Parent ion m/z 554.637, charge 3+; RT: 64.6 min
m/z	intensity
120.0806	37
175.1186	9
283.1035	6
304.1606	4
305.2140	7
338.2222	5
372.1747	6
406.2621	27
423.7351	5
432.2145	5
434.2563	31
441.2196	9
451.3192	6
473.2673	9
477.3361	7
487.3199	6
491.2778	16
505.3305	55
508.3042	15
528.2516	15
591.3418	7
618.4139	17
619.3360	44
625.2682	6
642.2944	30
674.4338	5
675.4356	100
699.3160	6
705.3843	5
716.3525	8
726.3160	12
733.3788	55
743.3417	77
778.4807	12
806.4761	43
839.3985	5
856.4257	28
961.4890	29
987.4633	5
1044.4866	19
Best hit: [TMTpro]-TVLGMITNSHER 0.99
Intensity explained: 63% | Bond coverage: 11 of 11 | Order not shown by the fragments: none
Identified fragments:
  175.1186 y1
  304.1606 y2
  305.2140 whole tag
  372.1747 y6(2+)
  406.2621 b1
  441.2196 y3
  477.3361 a2
  487.3199 b2-18
  505.3305 b2
  528.2516 y4
  618.4139 b3
  625.2682 y5-17
  642.2944 y5
  675.4356 b4
  726.3160 y6-17
  743.3417 y6
  778.4807 a5
  806.4761 b5
  839.3985 y7-17
  856.4257 y7
  987.4633 y8
  1044.4866 y9

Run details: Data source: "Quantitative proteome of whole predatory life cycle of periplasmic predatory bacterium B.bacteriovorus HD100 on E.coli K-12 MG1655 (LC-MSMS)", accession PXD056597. Sample: Bdellovibrio bacteriovorus HD100. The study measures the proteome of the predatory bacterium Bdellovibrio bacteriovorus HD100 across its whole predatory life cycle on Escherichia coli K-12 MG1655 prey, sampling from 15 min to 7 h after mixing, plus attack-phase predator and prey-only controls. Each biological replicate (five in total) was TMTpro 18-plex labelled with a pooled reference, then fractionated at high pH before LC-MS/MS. Experimental condition: strain: HD100 and K-12 MG1655; material: cell pellet; genotype: wild type; medium: Ca/HEPES buffer. Digestion enzyme: trypsin. Measured on Orbitrap Fusion Lumos.